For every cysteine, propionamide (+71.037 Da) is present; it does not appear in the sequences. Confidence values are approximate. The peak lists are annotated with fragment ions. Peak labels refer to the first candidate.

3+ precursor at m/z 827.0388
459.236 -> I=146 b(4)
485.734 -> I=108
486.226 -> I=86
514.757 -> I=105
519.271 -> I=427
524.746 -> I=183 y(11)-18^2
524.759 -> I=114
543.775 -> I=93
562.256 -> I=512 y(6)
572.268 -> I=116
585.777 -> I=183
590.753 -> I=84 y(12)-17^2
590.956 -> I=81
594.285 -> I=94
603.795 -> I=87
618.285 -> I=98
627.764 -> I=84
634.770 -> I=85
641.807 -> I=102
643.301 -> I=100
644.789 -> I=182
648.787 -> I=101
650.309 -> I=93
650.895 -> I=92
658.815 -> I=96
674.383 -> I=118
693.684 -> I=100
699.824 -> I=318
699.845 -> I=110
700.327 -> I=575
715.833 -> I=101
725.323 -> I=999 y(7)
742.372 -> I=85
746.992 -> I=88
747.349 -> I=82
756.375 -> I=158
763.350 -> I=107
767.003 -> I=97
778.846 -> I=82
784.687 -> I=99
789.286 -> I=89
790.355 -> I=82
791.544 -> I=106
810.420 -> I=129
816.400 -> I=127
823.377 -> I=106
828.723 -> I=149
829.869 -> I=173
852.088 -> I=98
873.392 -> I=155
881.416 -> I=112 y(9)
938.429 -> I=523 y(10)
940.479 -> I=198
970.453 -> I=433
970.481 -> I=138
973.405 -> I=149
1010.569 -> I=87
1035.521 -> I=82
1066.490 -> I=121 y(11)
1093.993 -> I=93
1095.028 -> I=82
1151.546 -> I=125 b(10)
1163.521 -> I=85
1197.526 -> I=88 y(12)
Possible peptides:
1. LDMVPHLETDMMQGGVYGSGGER | probable
Mods: none; Elemental formula: C103H163N29O36S3; Error: -1.3 ppm; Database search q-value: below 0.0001; Precursor neutral mass: 2478.095 Da; Order not fixed by the main ion series: L1-V4, P5-D10, G15-V16, G18-R23

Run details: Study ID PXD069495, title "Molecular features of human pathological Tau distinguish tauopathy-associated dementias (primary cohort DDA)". The sample was taken from Homo sapiens. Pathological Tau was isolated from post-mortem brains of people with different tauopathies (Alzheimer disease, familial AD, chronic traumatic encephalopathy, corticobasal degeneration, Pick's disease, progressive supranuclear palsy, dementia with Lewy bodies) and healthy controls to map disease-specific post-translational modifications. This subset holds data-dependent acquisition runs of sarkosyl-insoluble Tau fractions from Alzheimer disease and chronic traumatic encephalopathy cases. Sample details: material: cerebral cortex; clinical group: chronic traumatic encephalopathy; extract: sarkosyl-insoluble fraction. For digestion, trypsin was used. The mass spectrometer was timsTOF Pro.